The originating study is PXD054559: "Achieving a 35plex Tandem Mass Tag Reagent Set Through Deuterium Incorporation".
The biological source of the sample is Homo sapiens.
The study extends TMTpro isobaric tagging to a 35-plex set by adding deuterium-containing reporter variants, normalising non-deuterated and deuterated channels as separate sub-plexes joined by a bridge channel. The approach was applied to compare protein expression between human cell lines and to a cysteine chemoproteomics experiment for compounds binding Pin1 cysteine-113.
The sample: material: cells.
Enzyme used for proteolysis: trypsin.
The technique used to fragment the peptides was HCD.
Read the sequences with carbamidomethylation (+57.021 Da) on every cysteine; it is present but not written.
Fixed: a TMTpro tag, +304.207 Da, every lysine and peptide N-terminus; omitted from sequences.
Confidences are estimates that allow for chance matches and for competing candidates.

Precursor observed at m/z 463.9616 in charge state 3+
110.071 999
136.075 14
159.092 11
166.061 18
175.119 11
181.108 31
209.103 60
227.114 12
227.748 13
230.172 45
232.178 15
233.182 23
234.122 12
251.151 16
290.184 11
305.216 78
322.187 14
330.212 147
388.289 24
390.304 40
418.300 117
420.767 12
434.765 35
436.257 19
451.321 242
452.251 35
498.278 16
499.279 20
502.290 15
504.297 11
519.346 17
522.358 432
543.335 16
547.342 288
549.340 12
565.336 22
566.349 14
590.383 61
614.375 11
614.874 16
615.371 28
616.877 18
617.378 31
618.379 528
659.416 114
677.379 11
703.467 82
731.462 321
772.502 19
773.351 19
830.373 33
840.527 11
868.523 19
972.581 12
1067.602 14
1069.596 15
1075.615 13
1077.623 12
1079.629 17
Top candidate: IEALHAK
How sure: fair, 80%
Competing matches: LEAIHAK (speculative, 20%)
These differ only by I and L, which have the same mass.
Precursor neutral mass: 1388.863 Da
Labelled peaks, assuming the first:
- 110.071: immonium H
- 181.108: int HA-CO
- 209.103: int HA
- 251.151: int LH
- 305.216: cleaved tag
- 322.187: int ALH
- 330.212: y3++
- 390.304: a1+
- 418.300: b1+
- 434.765: b5++
- 451.321: y1+
- 519.346: a2+
- 522.358: y2+
- 547.342: b2+
- 590.383: a3+
- 618.379: b3+
- 659.416: y3+
- 703.467: a4+
- 731.462: b4+
- 772.502: y4+
- 840.527: a5+
- 868.523: b5+
- 972.581: y6+